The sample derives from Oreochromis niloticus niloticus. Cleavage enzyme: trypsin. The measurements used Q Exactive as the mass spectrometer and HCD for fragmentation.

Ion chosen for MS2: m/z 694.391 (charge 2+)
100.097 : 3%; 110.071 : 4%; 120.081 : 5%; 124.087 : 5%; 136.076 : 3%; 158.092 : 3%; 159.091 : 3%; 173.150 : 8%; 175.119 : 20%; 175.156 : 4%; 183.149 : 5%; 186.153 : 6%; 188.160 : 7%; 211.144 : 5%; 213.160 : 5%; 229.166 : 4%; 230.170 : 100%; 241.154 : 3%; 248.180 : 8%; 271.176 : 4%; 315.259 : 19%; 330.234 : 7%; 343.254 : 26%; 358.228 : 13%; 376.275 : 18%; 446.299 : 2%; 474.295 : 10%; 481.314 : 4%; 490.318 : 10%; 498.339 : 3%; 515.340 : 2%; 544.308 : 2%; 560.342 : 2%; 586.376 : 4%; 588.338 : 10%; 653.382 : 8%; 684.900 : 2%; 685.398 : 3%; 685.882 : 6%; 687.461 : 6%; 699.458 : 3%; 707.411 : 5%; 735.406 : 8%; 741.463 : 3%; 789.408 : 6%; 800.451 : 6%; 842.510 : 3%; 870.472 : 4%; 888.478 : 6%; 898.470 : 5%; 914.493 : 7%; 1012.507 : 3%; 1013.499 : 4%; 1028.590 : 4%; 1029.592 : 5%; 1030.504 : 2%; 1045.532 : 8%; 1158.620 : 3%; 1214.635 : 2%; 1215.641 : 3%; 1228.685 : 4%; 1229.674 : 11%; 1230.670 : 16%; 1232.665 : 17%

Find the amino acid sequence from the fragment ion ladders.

Charge 2+ and m/z 694.391 put the neutral mass of the precursor at 1386.767 Da.

Series: y; read from: C-terminus; start: water plus a proton (19.018):
y1 376.275: +357.257 = K(+229.16)
y2 490.318: +114.043 = N
y3 653.382: +163.064 = Y
y4 800.451: +147.069 = F
y5 914.493: +114.042 = N
y6 1045.532: +131.039 = M
Delta mass, final y ion to intact peptide (MH+): 342.24 = L/I with the terminal +229.16

b ions read from the N-terminal end; the starting point is a proton (1.007):
b1 343.254: +342.247 = L/I with the terminal +229.16
b2 474.295: +131.041 = M
b3 588.338: +114.043 = N
b4 735.406: +147.068 = F
b5 898.470: +163.064 = Y
b6 1012.507: +114.037 = N
MH+ minus water minus the last b ion: 357.26 = K(+229.16)

The peptide in the match is [+229.1629]-LMNFYNK[+229.1629], at 1386.774 Da by calculation. Note that the steps do not separate L from I.

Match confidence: very high, 99%
Interpreted peaks: 120.081 Imm-F, 136.076 Imm-Y, 230.170 tag ion, 315.259 a1, 343.254 b1, 376.275 y1, 446.299 a2, 474.295 b2, 490.318 y2, 560.342 a3, 588.338 b3, 653.382 y3, 685.882 precursor-NH3^2, 707.411 a4, 735.406 b4, 800.451 y4, 870.472 a5, 898.470 b5, 914.493 y5, 1012.507 b6, 1045.532 y6
Further peaks fit a co-eluting peptide: [+229.1629]-ITAALPTIK[+229.1629], charge 2, m/z 693.46; its peaks: 515.340 b3, 586.376 b4, 687.461 y4, 699.458 b5